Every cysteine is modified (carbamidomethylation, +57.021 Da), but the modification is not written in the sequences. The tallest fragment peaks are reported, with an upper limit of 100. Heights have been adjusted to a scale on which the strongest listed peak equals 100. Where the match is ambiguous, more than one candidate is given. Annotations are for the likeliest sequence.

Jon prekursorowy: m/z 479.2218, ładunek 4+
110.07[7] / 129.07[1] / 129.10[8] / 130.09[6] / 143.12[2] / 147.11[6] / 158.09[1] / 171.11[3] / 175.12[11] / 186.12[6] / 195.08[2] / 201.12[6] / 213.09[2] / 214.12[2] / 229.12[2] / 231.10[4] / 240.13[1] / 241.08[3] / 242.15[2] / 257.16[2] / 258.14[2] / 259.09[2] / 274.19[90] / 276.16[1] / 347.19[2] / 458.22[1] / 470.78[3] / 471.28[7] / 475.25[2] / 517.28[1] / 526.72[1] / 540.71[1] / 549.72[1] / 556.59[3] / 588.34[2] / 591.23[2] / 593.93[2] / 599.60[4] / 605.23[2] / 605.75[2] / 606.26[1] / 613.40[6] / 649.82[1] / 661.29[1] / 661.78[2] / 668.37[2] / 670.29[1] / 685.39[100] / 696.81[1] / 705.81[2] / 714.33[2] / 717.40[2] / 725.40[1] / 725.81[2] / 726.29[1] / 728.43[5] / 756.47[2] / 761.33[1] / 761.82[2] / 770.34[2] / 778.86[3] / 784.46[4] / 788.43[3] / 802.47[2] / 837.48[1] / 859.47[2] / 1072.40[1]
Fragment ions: {"147.11": "y_1", "276.16": "y_2", "347.19": "y_3", "475.25": "y_4", "588.34": "y_5", "725.40": "y_6", "649.82": "y_10 2+", "714.33": "y_11 2+", "778.86": "y_12 2+", "229.12": "b_2", "129.10": "y_1-H2O", "130.09": "y_1-NH3", "258.14": "y_2-H2O", "458.22": "y_4-NH3", "705.81": "y_11-NH3 2+", "770.34": "y_12-NH3 2+", "201.12": "a_2", "110.07": "H immonium"}
Putative peptide: VEEEEERCQHLQAEK
Conf.: strong
Competing matches: none close
PTMs: only the fixed ones
Molecular formula: C77H124N24O31S
Theoretical neutral mass: 1912.8585 Da
Mass error: -0.2 ppm
Protein match: Myosin-9 (MYH9, P35579)
Location: 924-938
Observed mass: 1912.858 Da

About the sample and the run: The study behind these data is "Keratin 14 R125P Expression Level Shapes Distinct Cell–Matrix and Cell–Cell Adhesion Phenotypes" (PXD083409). The specimen is from Homo sapiens. Experimental condition: material: integrin adhesion complexes from keratinocytes; time: 72 h culture; extract: DTBP-crosslinked integrin adhesion complex isolation, in-gel trypsin digestion. enzyme=trypsin. Acquisition was done on Q Exactive HF.